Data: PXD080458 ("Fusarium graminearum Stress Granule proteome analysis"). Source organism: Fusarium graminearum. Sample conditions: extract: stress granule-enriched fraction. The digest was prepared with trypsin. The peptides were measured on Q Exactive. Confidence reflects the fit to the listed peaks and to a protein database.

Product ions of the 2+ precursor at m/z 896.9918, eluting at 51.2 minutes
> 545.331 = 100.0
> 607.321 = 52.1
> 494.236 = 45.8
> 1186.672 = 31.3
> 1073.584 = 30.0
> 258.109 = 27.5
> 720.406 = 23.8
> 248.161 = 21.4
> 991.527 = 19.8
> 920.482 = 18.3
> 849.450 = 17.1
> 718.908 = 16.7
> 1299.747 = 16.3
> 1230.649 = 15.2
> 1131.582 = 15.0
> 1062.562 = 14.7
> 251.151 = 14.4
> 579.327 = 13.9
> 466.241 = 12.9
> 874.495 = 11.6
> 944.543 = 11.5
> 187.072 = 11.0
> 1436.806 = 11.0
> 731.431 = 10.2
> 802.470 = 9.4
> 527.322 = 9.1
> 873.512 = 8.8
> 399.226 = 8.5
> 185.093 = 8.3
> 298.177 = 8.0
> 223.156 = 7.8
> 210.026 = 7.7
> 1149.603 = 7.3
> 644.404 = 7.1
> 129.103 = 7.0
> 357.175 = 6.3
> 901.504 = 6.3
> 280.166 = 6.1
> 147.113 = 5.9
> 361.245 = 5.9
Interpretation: DAAVHLIEAAASVPSITK
Chance of being right: 99%
Chemical formula: C79H133N21O26
Theoretical neutral mass: 1791.9731 Da
Error: -2.2 ppm
Intensity explained: 96%
Backbone bonds with an ion: 15 of 17
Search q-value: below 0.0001
Protein: NAD(P)-binding domain-containing protein (FUG_LOCUS257620, A0A2H3FI94)
Position in protein: 103-120
Taxon: Gibberella zeae
Order taken from the database: D1-A2, P14-S15
Fragment annotation:
129.103 → y1-H2O
147.113 → y1
185.093 → int. PS
187.072 → b2
223.156 → int. HL-CO
248.161 → y2
251.151 → int. HL
258.109 → b3
280.166 → int. PSI-H2O
298.177 → int. PSI
357.175 → b4
361.245 → y3
399.226 → int. PSIT
466.241 → a5
494.236 → b5
527.322 → y5-H2O
545.331 → y5
579.327 → a6
607.321 → b6
644.404 → y6
718.908 → y14++
720.406 → b7
731.431 → y7
802.470 → y8
849.450 → b8
873.512 → y9
920.482 → b9
944.543 → y10
991.527 → b10
1062.562 → b11
1073.584 → y11
1131.582 → b12-H2O
1149.603 → b12
1186.672 → y12
1230.649 → b13-H2O
1299.747 → y13
1436.806 → y14